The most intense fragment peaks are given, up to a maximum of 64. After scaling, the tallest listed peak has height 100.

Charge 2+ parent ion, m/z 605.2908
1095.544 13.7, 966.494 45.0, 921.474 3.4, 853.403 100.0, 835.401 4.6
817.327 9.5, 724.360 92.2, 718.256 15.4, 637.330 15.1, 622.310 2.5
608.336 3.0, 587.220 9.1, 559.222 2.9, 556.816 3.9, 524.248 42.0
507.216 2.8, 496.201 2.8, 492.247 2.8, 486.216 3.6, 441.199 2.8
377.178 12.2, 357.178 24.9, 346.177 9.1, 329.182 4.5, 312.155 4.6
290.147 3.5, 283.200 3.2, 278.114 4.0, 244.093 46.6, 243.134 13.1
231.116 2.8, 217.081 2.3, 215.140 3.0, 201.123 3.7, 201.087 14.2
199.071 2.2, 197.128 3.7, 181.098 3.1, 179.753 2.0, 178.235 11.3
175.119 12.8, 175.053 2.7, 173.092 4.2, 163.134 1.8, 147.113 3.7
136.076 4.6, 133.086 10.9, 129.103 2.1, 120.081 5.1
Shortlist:
1. [Carbamyl]-AELESLFSDR, probability 0.85
Modified residues: carbamylation on the N-terminus; Chemical formula: C51H80N14O20; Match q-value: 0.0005; Protein: Kynurenine--oxoglutarate transaminase 3 isoform X1 (LOC113494548, A0A7E5VKD2); Protein positions: 207-216; Species: Trichoplusia ni; Neutral mass: 1208.567 Da; Order not shown by the fragments: none
Peak identities:
120.08  imm F
175.12  y1
199.07  internal-ES-H2O
201.12  internal-SL
215.14  internal-EL-CO
217.08  internal-ES
243.13  internal-EL
244.09  b2
290.15  y2
329.18  a3
357.18  b3
377.18  y3
486.22  b4
507.22  y4-NH3
524.25  y4
637.33  y5
724.36  y6
835.40  y7-H2O
853.40  y7
966.49  y8
1095.54  y9

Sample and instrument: The study covers Spodoptera frugiperda and Trichoplusia ni. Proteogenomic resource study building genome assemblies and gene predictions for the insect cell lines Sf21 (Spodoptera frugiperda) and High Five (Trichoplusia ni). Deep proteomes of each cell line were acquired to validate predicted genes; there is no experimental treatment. Recorded for this sample: strain: High Five; material: cells; extract: tryptic peptides, high pH reversed-phase prefractionated; method: MaxQuant Andromeda peak list, HCD FTMS. Enzymatic digestion was performed using trypsin. Fragment m/z values are singly charged equivalents where a charge could be assigned, and as recorded otherwise.